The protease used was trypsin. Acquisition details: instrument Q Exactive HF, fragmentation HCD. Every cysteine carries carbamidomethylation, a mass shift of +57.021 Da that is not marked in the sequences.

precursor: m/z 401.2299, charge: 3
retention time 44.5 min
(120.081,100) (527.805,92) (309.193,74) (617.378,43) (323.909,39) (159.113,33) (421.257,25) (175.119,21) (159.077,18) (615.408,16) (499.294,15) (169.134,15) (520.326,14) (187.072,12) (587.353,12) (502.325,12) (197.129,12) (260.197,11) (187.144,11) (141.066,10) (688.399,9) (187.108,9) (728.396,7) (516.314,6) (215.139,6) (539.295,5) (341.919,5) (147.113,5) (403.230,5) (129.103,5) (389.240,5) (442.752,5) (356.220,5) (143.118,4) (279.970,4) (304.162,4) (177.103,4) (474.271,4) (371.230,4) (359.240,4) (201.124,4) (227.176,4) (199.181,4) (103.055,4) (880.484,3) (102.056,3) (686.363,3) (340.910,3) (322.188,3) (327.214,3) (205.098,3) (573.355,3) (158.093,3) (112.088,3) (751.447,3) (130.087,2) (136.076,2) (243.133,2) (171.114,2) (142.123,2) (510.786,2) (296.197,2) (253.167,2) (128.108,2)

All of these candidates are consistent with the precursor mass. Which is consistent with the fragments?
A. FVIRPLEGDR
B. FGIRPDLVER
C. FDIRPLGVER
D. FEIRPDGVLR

Option B: FGIRPDLVER. The b and y ions that match come to 2 for A, 10 for B, 4 for C and 3 for D.

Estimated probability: 0.99
Matched peaks: 102.06 [imm(E)] | 112.09 [imm(R-17)] | 120.08 [imm(F)] | 158.09 [y1-17] | 175.12 [y1] | 177.10 [a2] | 205.10 [b2] | 304.16 [y2] | 327.21 [internal GIR] | 403.23 [y3] | 442.75 [y7(2+)] | 499.29 [y8(2+)] | 516.31 [y4] | 527.81 [y9(2+)] | 686.36 [b6] | 728.40 [y6]